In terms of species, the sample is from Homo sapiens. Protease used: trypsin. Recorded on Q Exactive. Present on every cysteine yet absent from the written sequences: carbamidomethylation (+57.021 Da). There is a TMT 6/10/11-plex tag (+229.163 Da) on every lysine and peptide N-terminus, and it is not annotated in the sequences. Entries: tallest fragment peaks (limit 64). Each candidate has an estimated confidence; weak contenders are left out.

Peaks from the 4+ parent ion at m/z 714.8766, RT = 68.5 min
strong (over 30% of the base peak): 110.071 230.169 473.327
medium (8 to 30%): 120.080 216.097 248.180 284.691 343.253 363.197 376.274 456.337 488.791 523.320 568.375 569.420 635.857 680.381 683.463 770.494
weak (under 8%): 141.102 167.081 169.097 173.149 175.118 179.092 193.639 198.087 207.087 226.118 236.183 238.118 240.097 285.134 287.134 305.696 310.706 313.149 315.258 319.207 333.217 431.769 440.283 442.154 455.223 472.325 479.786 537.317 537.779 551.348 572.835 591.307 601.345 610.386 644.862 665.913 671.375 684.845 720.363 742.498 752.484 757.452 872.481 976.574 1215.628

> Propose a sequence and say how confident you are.
IILNSHS(ph)PAGSAAISQQDFHPK
Confidence in the match: 0.98
Lower-ranked matches: none

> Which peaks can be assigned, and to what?
y1: 376.274
y2: 473.327
y3: 610.386
y3(2+): 305.696
y4: 757.452
y5: 872.481
y8: 1215.628
b1: 343.253
b2: 456.337
b3: 569.420
b4: 683.463
b5: 770.494
b7(2+): 537.779
b5-H2O: 752.484
b7-H3PO4: 976.574
b7-H3PO4(2+): 488.791
b8-H3PO4(2+): 537.317
b9-H3PO4(2+): 572.835
b10-H3PO4(2+): 601.345
b11-H3PO4(2+): 644.862
b11-H2O(2+): 684.845
b12-H3PO4(2+): 680.381
b12-H2O(2+): 720.363
a1: 315.258
a5: 742.498
internal-PA-CO: 141.102
internal-PA: 169.097
internal-SQ-H2O: 198.087
internal-SQ: 216.097
internal-PAG: 226.118
internal-FH: 285.134
internal-AGSA: 287.134
internal-PAGS: 313.149
internal-PAGSAA: 455.223
immonium H: 110.071
immonium F: 120.080
cleaved tag: 230.169

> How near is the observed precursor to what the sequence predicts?
Error +1.3 ppm vs. calculated m/z 714.8757.

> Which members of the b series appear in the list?
b1, b2, b3, b4, b5 and b7.